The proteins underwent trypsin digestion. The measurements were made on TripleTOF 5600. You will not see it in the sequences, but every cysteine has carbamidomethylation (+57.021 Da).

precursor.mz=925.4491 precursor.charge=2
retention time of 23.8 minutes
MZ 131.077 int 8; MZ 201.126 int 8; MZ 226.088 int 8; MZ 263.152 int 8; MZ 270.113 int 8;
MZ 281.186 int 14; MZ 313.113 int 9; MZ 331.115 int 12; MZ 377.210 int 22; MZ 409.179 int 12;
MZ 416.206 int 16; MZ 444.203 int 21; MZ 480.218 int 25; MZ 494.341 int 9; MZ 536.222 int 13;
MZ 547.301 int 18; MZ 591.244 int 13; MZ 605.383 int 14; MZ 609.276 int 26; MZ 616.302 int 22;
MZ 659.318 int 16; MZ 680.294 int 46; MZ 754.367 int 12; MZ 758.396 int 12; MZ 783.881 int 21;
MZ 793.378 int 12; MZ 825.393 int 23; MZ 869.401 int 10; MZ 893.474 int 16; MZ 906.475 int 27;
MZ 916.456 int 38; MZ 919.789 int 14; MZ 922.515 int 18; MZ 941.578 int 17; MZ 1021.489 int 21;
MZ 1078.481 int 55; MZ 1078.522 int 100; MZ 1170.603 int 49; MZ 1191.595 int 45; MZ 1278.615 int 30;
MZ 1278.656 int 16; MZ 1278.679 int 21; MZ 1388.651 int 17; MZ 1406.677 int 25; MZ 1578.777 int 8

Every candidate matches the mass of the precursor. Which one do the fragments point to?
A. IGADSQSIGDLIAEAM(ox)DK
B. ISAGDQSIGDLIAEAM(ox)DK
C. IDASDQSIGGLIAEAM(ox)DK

B.

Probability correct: 0.99
Annotation:
  1078.522 y10
  1170.603 b12
  680.294 y6
  1191.595 y11
  916.456 parent-18^2
  1278.615 y12
  906.475 y8
  609.276 y5
  480.218 y4
  1406.677 y13
  825.393 y16^2
  616.302 y6-64
  444.203 b5
  1021.489 y9
  1388.651 y13-18
  659.318 b7
  591.244 y5-18
  409.179 y3
  754.367 b8-18
  793.378 y7
  201.126 b2
  1578.777 y15